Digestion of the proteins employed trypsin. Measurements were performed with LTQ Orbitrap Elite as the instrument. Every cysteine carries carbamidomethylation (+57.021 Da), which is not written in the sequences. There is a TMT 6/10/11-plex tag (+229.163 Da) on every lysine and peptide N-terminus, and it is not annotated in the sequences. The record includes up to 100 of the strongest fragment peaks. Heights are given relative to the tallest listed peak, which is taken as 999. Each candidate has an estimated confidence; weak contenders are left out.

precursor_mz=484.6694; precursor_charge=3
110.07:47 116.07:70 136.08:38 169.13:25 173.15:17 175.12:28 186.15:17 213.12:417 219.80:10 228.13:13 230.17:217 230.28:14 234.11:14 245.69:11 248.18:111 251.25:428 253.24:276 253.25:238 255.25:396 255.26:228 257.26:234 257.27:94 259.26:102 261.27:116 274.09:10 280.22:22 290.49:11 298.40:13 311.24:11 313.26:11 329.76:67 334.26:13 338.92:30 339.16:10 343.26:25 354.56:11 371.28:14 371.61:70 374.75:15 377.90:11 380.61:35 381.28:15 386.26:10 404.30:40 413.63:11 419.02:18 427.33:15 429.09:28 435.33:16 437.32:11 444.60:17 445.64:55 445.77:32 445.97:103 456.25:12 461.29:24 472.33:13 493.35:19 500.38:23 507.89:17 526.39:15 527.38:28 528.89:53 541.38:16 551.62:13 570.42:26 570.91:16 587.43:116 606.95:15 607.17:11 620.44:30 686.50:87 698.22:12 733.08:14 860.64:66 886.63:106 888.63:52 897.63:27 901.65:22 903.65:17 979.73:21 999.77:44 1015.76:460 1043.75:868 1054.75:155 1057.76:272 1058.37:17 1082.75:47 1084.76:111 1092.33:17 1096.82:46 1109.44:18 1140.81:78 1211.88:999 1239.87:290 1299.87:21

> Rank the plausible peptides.
1. KVKPVPP - 98%

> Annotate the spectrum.
116.07 (y1), 213.12 (y2), 230.17 (intact tag), 570.91 (b4++), 587.43 (b1), 620.44 (b5++), 686.50 (b2), 1015.76 (a3), 1043.75 (b3), 1140.81 (b4), 1211.88 (a5), 1239.87 (b5)

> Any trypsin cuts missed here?
1, on the C-terminal side of K1.